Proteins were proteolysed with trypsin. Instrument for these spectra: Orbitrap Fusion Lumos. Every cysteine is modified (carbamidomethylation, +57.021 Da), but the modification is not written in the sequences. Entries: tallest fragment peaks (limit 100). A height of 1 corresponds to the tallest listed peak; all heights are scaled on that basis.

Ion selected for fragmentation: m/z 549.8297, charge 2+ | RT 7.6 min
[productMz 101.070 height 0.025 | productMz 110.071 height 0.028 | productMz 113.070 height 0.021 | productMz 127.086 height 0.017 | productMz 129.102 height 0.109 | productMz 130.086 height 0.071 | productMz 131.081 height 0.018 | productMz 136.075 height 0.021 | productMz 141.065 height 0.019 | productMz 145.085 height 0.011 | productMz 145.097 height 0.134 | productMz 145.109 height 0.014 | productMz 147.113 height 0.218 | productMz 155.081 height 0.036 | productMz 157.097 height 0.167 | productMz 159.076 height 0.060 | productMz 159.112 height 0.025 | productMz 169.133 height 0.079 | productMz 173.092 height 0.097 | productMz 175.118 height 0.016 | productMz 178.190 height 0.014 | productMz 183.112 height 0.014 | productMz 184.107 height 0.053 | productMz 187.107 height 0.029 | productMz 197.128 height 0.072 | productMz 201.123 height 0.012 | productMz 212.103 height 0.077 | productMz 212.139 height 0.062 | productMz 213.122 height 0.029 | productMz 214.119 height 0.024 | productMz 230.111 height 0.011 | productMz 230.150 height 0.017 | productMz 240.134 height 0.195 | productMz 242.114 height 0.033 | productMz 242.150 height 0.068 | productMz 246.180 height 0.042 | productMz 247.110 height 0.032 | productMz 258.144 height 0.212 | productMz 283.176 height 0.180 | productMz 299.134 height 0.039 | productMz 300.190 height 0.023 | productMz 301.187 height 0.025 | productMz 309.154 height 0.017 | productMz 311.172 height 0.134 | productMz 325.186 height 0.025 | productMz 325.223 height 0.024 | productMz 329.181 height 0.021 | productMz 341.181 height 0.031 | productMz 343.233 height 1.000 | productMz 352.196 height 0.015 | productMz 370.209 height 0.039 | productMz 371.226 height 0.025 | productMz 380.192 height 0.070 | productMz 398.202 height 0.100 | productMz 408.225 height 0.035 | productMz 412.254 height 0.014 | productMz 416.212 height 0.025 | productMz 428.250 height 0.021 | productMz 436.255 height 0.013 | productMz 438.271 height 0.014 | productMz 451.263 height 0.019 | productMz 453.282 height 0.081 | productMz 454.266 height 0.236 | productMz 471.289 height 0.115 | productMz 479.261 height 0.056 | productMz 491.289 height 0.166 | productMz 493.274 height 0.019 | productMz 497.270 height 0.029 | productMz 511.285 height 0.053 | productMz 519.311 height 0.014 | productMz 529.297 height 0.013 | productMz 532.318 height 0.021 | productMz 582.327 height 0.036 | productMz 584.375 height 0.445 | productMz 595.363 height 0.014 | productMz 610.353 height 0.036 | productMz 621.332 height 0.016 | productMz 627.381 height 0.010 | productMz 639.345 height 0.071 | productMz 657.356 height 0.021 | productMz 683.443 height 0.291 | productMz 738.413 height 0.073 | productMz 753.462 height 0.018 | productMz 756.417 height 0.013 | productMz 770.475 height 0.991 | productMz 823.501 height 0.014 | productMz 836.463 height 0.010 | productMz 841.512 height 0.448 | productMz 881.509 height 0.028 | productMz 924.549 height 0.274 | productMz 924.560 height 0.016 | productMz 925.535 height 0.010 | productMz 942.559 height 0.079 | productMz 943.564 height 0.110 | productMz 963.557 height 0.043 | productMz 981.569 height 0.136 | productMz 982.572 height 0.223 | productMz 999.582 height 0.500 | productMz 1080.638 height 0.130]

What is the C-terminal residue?
The residue is lysine (K).

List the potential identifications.
VGTASVLQPVK - confident, 99%

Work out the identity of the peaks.
101.070  imm. Q
129.102  a2
130.086  y1-NH3
131.081  internal-GT-CO
141.065  internal-GT-H2O
145.097  internal-TA-CO
147.113  y1
155.081  internal-TA-H2O
157.097  b2
159.076  internal-GT
159.112  internal-SV-CO
169.133  internal-PV-CO
173.092  internal-TA
187.107  internal-SV
197.128  internal-PV
212.103  internal-GTA-H2O
230.111  internal-GTA
230.150  a3
240.134  b3-H2O
242.150  internal-LQ
246.180  y2
258.144  b3
300.190  internal-SVL
301.187  a4
311.172  b4-H2O
325.186  internal-QPV
325.223  y3-H2O
329.181  b4
343.233  y3
371.226  internal-ASVL
398.202  b5-H2O
412.254  y8-H2O++
416.212  b5
428.250  internal-SVLQ
438.271  internal-VLQP
453.282  y4-H2O
454.266  y4-NH3
471.289  y4
491.289  y10-H2O++
497.270  b6-H2O
584.375  y5
610.353  b7-H2O
683.443  y6
738.413  b8-H2O
756.417  b8
770.475  y7
823.501  y8-H2O
841.512  y8
924.549  y9-H2O
925.535  y9-NH3
942.559  y9
981.569  y10-H2O
999.582  y10

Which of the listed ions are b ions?
b2, b3, b4, b5 and b8.

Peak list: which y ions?
y1, y2, y3, y4, y5, y6, y7, y8, y9 and y10.

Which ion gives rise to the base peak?
The annotation at m/z 343.233 is y3, which stands for the last 3 residues (PVK), charge 1+.